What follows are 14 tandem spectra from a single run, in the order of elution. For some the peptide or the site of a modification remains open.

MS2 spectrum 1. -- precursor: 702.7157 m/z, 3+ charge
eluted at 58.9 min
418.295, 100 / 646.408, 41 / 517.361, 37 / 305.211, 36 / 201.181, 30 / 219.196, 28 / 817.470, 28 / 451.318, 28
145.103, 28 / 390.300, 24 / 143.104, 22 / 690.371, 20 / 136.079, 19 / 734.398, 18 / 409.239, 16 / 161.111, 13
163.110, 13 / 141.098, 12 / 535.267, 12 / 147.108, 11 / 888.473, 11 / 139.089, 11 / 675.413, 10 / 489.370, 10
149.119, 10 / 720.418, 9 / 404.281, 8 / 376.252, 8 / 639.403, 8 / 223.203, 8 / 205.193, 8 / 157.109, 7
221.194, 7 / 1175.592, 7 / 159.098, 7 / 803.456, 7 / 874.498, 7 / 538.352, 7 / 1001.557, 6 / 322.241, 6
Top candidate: [iTRAQ8plex]-AAQDIAN[Deamidated]GELPPTHPIR picked at isotope +1 (medium)
Peaks accounted for:
157.109 → y1-H2O
305.211 → cleaved tag
376.252 → b1
409.239 → y7^2
690.371 → b4
720.418 → y6
803.456 → b5
817.470 → y7
874.498 → b6
1175.592 → b9

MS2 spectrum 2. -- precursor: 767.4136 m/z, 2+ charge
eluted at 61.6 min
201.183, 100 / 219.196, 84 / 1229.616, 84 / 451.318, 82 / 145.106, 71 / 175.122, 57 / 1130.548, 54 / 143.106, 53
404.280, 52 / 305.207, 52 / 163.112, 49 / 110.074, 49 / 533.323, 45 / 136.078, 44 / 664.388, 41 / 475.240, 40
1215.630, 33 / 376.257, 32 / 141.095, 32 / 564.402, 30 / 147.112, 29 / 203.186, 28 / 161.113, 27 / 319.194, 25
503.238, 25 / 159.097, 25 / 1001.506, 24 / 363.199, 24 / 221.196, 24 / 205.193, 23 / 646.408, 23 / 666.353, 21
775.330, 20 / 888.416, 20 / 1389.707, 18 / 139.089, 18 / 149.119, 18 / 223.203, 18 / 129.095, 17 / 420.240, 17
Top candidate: [iTRAQ8plex]-VEIIANDQGN[Deamidated]R (low) or [iTRAQ8plex]-VEIIANDQ[Deamidated]GNR (very low) or [iTRAQ8plex]-VEIIAN[Deamidated]DQGNR (very low)
Peaks accounted for for the leading candidate:
175.122 → y1
404.280 → b1
533.323 → b2
646.408 → b3
775.330 → y7
888.416 → y8
1001.506 → y9
1130.548 → y10

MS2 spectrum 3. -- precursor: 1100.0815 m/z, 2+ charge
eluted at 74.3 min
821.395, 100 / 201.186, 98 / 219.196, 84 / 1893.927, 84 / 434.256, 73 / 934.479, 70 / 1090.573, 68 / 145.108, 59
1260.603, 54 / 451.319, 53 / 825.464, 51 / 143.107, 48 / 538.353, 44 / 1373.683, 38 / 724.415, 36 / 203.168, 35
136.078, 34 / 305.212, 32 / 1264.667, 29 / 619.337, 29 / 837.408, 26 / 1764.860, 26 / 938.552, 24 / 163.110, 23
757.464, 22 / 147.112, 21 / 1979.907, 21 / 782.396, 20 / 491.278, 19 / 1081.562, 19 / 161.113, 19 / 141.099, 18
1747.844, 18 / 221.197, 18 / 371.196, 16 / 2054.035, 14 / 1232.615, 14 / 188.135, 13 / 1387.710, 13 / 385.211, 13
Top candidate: [iTRAQ8plex]-EGQSDIYYITGESK[iTRAQ8plex] picked at isotope +1 (high)
PTMs: an iTRAQ 8-plex tag on the N-terminus and an iTRAQ 8-plex tag on K14
Formula: C83[13C]14H152N22[15N]2O33
Monoisotopic mass: 2197.1364 Da
Bonds covered: 10 of 13
Residues whose order the peaks leave open: S4-D5, G11-E12
Peaks accounted for:
136.078 → Y immonium
305.212 → cleaved tag
434.256 → b1
451.319 → y1
491.278 → b2
538.353 → y2
619.337 → b3
724.415 → y4
821.395 → b5
825.464 → y5
934.479 → b6
938.552 → y6
1090.573 → prec-H2O^2
1232.615 → a8
1260.603 → b8
1264.667 → y8
1373.683 → b9
1747.844 → b13

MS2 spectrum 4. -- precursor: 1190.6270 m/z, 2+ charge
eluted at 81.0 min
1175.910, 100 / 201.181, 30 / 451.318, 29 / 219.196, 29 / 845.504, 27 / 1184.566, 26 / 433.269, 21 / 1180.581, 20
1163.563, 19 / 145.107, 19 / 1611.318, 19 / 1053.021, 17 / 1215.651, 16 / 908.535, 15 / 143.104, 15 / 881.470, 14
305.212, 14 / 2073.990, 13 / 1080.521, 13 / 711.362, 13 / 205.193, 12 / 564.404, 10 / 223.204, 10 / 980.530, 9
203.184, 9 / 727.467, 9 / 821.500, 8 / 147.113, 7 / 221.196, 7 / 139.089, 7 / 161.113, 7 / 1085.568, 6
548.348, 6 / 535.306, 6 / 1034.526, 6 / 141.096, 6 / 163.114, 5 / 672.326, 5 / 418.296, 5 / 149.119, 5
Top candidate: [iTRAQ8plex]-TEFQSHEPEFDYLK[iTRAQ8plex] picked at isotope +2 (medium)
Peaks accounted for:
305.212 → cleaved tag
451.318 → y1
535.306 → b2
564.404 → y2
727.467 → y3
1034.526 → b6
1163.563 → b7
1215.651 → y7

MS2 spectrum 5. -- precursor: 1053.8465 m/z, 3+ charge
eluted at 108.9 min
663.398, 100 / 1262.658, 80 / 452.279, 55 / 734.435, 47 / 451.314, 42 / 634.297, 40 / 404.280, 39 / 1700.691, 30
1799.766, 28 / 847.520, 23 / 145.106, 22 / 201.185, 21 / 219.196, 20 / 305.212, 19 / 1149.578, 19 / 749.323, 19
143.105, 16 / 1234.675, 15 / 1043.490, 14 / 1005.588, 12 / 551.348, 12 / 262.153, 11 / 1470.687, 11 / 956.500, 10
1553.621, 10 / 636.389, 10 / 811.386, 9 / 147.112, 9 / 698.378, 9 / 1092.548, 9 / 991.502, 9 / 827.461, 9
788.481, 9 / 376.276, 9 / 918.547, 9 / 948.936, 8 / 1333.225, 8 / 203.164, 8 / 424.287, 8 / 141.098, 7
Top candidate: [iTRAQ8plex]-FPSPEETGLPEGC[Methylthio]ENSESALAPDK[iTRAQ8plex] picked at isotope +1 (fairly high)
PTMs: an iTRAQ 8-plex tag on the N-terminus, methylthio (MMTS) blocking on C13 and an iTRAQ 8-plex tag on K24
Formula: C121[13C]14H212N32[15N]2O48S2
Monoisotopic mass: 3157.5045 Da
Bonds covered: 11 of 23
Residues whose order the peaks leave open: P2-E6, P10-E17, P22-D23
Peaks accounted for:
305.212 → cleaved tag
424.287 → a1
451.314 → y1
452.279 → b1
663.398 → y3
734.435 → y4
847.520 → y5
918.547 → y6
948.936 → y15^2
991.502 → b6
1005.588 → y7
1092.548 → b7
1149.578 → b8
1262.658 → b9

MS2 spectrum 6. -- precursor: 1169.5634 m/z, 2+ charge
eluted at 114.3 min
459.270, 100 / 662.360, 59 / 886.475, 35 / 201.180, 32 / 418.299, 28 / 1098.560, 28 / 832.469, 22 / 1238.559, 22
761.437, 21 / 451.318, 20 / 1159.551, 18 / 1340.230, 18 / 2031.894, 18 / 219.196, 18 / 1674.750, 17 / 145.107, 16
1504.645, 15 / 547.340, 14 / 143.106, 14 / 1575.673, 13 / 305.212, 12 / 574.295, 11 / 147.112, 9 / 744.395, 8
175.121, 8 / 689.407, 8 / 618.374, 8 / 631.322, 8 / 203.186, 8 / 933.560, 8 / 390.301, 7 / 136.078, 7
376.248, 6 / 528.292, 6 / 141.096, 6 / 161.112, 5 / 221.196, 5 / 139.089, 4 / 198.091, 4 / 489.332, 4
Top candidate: [iTRAQ8plex]-LEDVAC[Methylthio]QEPDAALGN[Deamidated]GGLGR picked at isotope +2 (medium)
Peaks accounted for:
175.121 → y1
305.212 → cleaved tag
390.301 → a1
418.299 → b1
459.270 → y5
547.340 → b2
574.295 → y6
631.322 → y7
662.360 → b3
744.395 → y8
761.437 → b4
832.469 → b5
886.475 → y10
1098.560 → y12
1159.551 → prec-H2O^2
1238.559 → b8
1504.645 → y15
1575.673 → y16
1674.750 → y17

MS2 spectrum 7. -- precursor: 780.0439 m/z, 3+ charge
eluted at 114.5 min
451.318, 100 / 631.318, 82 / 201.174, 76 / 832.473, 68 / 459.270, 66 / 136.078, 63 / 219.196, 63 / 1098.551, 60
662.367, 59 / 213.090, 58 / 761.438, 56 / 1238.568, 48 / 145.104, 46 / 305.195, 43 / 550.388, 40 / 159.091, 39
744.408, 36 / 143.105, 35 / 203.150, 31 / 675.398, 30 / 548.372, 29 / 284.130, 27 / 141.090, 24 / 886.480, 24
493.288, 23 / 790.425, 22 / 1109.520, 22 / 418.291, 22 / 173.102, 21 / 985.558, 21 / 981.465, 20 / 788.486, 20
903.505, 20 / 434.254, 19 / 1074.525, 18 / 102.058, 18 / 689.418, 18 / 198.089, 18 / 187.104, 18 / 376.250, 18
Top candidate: [iTRAQ8plex]-LEDVAC[Methylthio]QEPDAALGN[Deamidated]GGLGR picked at isotope +2 (fairly high)
PTMs: an iTRAQ 8-plex tag on the N-terminus, methylthio (MMTS) blocking on C6 and deamidation on N15
Formula: C89[13C]7H158N27[15N]O35S2
Monoisotopic mass: 2335.1091 Da
Bonds covered: 11 of 19
Residues whose order the peaks leave open: E2-D3, P9-D10, G14-N15, G16-R20
Peaks accounted for:
418.291 → b1
459.270 → y5
631.318 → y7
662.367 → b3
744.408 → y8
761.438 → b4
832.473 → b5
886.480 → y10
981.465 → b6
1098.551 → y12
1109.520 → b7
1238.568 → b8

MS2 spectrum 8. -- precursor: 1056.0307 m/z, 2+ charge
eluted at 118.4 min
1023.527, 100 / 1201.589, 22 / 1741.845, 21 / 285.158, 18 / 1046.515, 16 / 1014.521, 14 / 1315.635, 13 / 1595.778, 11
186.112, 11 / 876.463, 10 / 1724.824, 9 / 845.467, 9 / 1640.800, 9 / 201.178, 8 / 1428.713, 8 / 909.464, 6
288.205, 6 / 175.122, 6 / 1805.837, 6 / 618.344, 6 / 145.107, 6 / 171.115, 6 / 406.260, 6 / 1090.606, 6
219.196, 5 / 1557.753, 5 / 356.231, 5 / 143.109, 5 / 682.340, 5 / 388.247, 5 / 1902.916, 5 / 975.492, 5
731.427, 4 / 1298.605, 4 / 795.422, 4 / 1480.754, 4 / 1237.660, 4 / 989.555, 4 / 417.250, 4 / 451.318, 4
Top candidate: [iTRAQ8plex]-TM[Oxidation]EINPENAIMEELR picked at isotope +1 (high)
PTMs: an iTRAQ 8-plex tag on the N-terminus and oxidation on M2
Formula: C81[13C]7H148N23[15N]O31S2
Monoisotopic mass: 2109.0389 Da
Bonds covered: 9 of 14
Residues whose order the peaks leave open: P6-E7, N8-E12
Peaks accounted for:
175.122 → y1
288.205 → y2
406.260 → b1
417.250 → y3
618.344 → b3-CH4SO
682.340 → b3
731.427 → b4-CH4SO
795.422 → b4
845.467 → b5-CH4SO
909.464 → b5
975.492 → y8
1023.527 → prec-CH4SO^2
1046.515 → prec-H2O^2
1201.589 → y10
1298.605 → y11-NH3
1315.635 → y11
1428.713 → y12
1557.753 → y13
1640.800 → y14-CH4SO
1805.837 → b13-NH3

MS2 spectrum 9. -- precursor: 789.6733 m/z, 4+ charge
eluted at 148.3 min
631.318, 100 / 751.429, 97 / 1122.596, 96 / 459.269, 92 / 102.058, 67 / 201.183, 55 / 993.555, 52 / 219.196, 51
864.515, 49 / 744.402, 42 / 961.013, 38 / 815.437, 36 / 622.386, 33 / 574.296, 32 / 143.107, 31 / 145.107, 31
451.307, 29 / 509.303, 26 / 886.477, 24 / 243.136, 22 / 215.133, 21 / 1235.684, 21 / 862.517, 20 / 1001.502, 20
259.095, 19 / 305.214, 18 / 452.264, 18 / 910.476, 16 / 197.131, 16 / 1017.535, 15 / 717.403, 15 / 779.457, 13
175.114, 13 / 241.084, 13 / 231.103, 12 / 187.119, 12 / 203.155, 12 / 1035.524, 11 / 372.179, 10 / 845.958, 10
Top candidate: [iTRAQ8plex]-FGLQ[Deamidated]LEEITEQEK[iTRAQ8plex]DAALGN[Deamidated]GGLGR (high)
PTMs: an iTRAQ 8-plex tag on the N-terminus, deamidation on Q4, an iTRAQ 8-plex tag on K13 and deamidation on N19
Formula: C123[13C]14H223N35[15N]2O47
Monoisotopic mass: 3154.6607 Da
Bonds covered: 17 of 23
Residues whose order the peaks leave open: F1-G2, Q11-E12, G20-R24
Peaks accounted for:
241.084 → int. EE-H2O
243.136 → int. LQ[Deamidated]
259.095 → int. EE
305.214 → cleaved tag
372.179 → int. Q[Deamidated]LE
459.269 → y5
509.303 → b2
574.296 → y6
622.386 → b3
631.318 → y7
717.403 → y12^2
744.402 → y8
751.429 → b4
815.437 → y9
845.958 → y14^2
864.515 → b5
886.477 → y10
910.476 → y15^2
993.555 → b6
1001.502 → y11
1017.535 → y17^2
1122.596 → b7
1235.684 → b8

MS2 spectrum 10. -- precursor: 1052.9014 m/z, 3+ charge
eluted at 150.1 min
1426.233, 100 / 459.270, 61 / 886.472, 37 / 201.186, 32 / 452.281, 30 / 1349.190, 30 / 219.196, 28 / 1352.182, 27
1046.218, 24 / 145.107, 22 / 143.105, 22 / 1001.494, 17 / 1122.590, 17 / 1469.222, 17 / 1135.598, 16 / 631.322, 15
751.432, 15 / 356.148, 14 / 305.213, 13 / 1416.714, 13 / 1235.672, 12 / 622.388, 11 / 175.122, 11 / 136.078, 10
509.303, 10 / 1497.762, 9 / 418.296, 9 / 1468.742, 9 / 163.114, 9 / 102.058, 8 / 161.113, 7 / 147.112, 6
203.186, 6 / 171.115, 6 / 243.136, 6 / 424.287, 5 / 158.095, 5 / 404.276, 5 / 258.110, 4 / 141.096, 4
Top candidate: [iTRAQ8plex]-FGLELEEITEQEK[iTRAQ8plex]DAALGN[Deamidated]GGLGR picked at isotope +1 (fairly high)
PTMs: an iTRAQ 8-plex tag on the N-terminus, an iTRAQ 8-plex tag on K13 and deamidation on N19
Formula: C123[13C]14H223N35[15N]2O47
Monoisotopic mass: 3154.6607 Da
Bonds covered: 11 of 23
Residues whose order the peaks leave open: L5-E7, T9-K13, A15-L17, G18-N19, G20-G23
Peaks accounted for:
158.095 → y1-NH3
175.122 → y1
258.110 → int. EQ
305.213 → cleaved tag
424.287 → a1
452.281 → b1
459.270 → y5
509.303 → b2
622.388 → b3
631.322 → y7
751.432 → b4
886.472 → y10
1001.494 → y11
1122.590 → b7
1135.598 → b14^2
1235.672 → b8
1349.190 → b19^2

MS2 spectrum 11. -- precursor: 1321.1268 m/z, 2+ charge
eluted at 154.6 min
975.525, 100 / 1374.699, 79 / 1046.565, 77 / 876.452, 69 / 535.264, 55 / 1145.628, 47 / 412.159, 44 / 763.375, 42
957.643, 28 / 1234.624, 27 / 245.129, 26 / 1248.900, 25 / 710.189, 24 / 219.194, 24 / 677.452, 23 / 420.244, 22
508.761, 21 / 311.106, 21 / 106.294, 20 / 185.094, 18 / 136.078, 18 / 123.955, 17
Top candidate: [iTRAQ8plex]-DDVELVAVNDPFITTDYM[Oxidation]TY (fairly high)
PTMs: an iTRAQ 8-plex tag on the N-terminus and oxidation on M18
Formula: C111[13C]7H177N24[15N]O41S
Monoisotopic mass: 2640.2460 Da
Bonds covered: 8 of 19
Residues whose order the peaks leave open: V3-E4, N9-D10, P11-Y20
Peaks accounted for:
245.129 → int. PF
311.106 → int. YM[Oxidation]
420.244 → b1
535.264 → b2
763.375 → b4
876.452 → b5
975.525 → b6
1046.565 → b7
1145.628 → b8
1374.699 → b10

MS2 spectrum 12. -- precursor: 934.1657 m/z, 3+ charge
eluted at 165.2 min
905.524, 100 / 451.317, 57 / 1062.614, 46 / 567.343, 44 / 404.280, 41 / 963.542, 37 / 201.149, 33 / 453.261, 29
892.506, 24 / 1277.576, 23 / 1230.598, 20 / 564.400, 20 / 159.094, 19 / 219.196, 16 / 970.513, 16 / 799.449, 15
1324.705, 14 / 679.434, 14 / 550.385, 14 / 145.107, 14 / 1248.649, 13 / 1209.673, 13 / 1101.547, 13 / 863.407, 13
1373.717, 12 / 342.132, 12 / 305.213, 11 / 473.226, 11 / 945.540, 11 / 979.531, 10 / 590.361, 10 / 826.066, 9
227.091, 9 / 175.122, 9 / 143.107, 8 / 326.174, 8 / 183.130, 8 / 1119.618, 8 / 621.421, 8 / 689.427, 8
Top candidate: [iTRAQ8plex]-VYPLDAVFDNLEDVPEDIK[iTRAQ8plex] picked at isotope +1 (fairly high) or [iTRAQ8plex]-VYPLDAVFDN[Deamidated]LEDVPEDIK[iTRAQ8plex] (very low)
PTMs: an iTRAQ 8-plex tag on the N-terminus and an iTRAQ 8-plex tag on K19
Formula: C114[13C]14H199N27[15N]2O40
Monoisotopic mass: 2798.4840 Da
Bonds covered: 13 of 18
Residues whose order the peaks leave open: P3-D5, N10-L11, D13-V14, P15-E16
Peaks accounted for for the leading candidate:
305.213 → cleaved tag
342.132 → int. PED
404.280 → b1
451.317 → y1
453.261 → y5^2
564.400 → y2
567.343 → b2
679.434 → y3
892.506 → b5
905.524 → y5
945.540 → b6-H2O
963.542 → b6
1062.614 → b7
1119.618 → y7
1209.673 → b8
1248.649 → y8
1324.705 → b9

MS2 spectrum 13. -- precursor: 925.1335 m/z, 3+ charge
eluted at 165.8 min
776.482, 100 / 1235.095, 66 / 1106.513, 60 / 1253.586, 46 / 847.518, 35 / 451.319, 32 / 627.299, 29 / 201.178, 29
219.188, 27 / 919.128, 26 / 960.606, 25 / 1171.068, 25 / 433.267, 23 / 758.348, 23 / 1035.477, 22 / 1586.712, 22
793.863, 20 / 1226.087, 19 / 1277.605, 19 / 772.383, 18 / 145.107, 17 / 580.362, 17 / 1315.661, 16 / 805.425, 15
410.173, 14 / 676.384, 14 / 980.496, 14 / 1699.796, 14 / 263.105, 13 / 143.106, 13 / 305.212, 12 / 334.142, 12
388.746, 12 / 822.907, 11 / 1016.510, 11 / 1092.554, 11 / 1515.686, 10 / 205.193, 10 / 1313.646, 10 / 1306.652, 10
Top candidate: [iTRAQ8plex]-QAFEEAIAELDTLGEESYK[iTRAQ8plex] + a sodium ion in place of a proton (+21.982 Da) (site open) (low)
Peaks accounted for:
305.212 → cleaved tag
433.267 → b1
451.319 → y1
919.128 → prec-H2O^3
980.496 → b6
1016.510 → y6
1171.068 → y18^2
1315.661 → b9

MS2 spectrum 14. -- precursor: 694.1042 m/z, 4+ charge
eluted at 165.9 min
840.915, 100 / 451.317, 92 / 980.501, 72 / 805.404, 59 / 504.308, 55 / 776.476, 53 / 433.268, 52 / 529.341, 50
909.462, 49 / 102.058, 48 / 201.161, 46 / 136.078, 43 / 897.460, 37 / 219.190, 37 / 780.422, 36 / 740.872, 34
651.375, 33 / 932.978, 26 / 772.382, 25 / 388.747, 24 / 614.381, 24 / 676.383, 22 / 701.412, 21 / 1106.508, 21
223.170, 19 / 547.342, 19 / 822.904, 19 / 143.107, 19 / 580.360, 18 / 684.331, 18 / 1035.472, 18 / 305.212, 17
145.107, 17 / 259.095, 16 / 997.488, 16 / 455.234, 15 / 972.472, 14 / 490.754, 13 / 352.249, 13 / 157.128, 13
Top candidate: [iTRAQ8plex]-QAFEEAIAELDTLGEESYK[iTRAQ8plex] plus a sodium ion in place of a proton (+21.982 Da), site not determined (fairly high)
Peaks accounted for:
136.078 → Y immonium
305.212 → cleaved tag
433.268 → b1
451.317 → y1
504.308 → b2
614.381 → y2
651.375 → b3
684.331 → y9^2
701.412 → y3
740.872 → y10^2
780.422 → b4
805.404 → y11^2
840.915 → y12^2
897.460 → y13^2
909.462 → b5
932.978 → y14^2
980.501 → b6
997.488 → y15^2

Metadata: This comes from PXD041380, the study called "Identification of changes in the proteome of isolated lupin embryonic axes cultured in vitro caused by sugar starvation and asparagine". Species in the dataset: Lupinus albus and Lupinus mutabilis. The study asks how sugar starvation and asparagine feeding change the proteome of lupin embryonic axes, with a focus on lipid breakdown, peroxisomes and autophagy. Embryonic axes of white lupin and Andean lupin were isolated from imbibed seeds and cultured for 96 h in the dark on Heller medium with or without 60 mM sucrose, each with or without 35 mM asparagine. Proteins were compared by multiplexed iTRAQ labelling in three independent experiments. Proteolysis was carried out with trypsin. The mass spectrometer was Q Exactive.